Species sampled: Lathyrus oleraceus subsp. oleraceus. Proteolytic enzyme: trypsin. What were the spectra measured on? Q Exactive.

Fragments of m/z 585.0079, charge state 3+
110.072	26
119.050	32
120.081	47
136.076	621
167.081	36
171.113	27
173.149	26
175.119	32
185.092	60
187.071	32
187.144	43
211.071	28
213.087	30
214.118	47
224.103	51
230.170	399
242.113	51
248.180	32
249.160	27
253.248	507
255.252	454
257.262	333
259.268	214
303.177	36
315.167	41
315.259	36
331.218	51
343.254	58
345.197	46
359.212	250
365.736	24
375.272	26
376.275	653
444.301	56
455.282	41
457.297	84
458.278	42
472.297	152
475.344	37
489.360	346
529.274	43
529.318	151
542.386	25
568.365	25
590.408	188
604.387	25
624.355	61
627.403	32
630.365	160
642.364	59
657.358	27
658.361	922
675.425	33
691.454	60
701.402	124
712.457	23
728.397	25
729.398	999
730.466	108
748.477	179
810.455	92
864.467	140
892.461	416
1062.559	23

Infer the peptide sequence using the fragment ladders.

Converting the precursor at m/z 585.0079 (3+) to neutral mass gives 1752.002 Da.

Start at 19.018 (water plus a proton) and follow the y series from the C-terminus:
y1 376.275: +357.257 = K(+229.16)
y2 489.360: +113.085 = L/I
y3 590.408: +101.048 = T
y4 691.454: +101.046 = T
y5 748.477: +57.023 = G
Last y -> MH+ (whole peptide): 1004.53 = residues left unassigned

Start at 1.007 (a proton) and follow the b series from the N-terminus:
b1 359.212: +358.205 = E with the terminal +229.16
b2 472.297: +113.085 = L/I
b3 529.318: +57.021 = G
b4 658.361: +129.043 = E
b5 729.398: +71.037 = A
b6 892.461: +163.063 = Y
b8 1062.559: +170.098 = a mass that would fit A + V, or G + L/I

Joining the ladders at b 892.461 and y 748.477: 113.08 = L/I

For the matched peptide, [TMT6plex]-EIGEAYLGTTIK[TMT6plex], the calculated mass is 1752.007 Da. Note that the steps do not separate L from I.

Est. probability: 0.99
Assigned peaks:
  376.275 y1
  489.360 y2
  590.408 y3
  691.454 y4
  748.477 y5
  359.212 b1
  472.297 b2
  529.318 b3
  658.361 b4
  729.398 b5
  892.461 b6
  1062.559 b8
  730.466 y5-H2O
  365.736 y5-H2O²⁺
  331.218 a1
  444.301 a2
  630.365 a4
  701.402 a5
  864.467 a6
  171.113 int IG
  187.071 int GE
  136.076 imm(Y)
  230.170 tag ion